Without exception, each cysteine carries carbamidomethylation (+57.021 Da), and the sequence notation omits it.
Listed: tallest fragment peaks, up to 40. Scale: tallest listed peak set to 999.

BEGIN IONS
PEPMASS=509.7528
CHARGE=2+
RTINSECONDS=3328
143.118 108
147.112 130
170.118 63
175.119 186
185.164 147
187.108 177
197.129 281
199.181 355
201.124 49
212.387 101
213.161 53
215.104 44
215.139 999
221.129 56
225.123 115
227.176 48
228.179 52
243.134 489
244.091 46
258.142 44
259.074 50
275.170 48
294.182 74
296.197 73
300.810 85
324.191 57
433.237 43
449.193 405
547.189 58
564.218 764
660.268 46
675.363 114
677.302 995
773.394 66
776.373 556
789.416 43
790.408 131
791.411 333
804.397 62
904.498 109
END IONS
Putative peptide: ELVLDNCR
Match confidence: secure
Formula: C41H71N13O15S | Monoisotopic mass: 1017.4913 Da | Mass error: -0.3 ppm | Bond coverage: 5 of 7 | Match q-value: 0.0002 | Source protein: Acidic leucine-rich nuclear phosphoprotein 32 family member A (Anp32a, P49911) | Protein's organism: Rattus norvegicus | Stretches of unproven order: E1-L2, N6-C7
Annotated peaks:
| m/z | ion |
|---|---|
| 175.119 | y1 |
| 449.193 | y3 |
| 564.218 | y4 |
| 677.302 | y5 |
| 776.373 | y6 |
| 243.134 | b2 |
| 547.189 | y4-NH3 |
| 225.123 | b2-H2O |
| 324.191 | b3-H2O |
| 215.139 | a2 |
| 185.164 | LV-CO internal |
| 213.161 | LV internal |

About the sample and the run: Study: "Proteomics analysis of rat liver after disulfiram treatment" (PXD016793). The sample was prepared from Rattus norvegicus. Liver homogenized in sodium deoxycholate buffer, reduced/alkylated (TCEP, chloroacetamide), trypsin digested, SDB-RPS StageTip cleanup; nanoLC C18 120 min gradient, Q Exactive HF-X DDA top20 HCD positive mode; MaxQuant LFQ. The sample: strain: Sprague-Dawley; material: liver; treatment: disulfiram; dose: 100 mg/kg body weight; medium: standard diet; time: 12 weeks. Proteolytic enzyme: trypsin. Ions fragmented via HCD.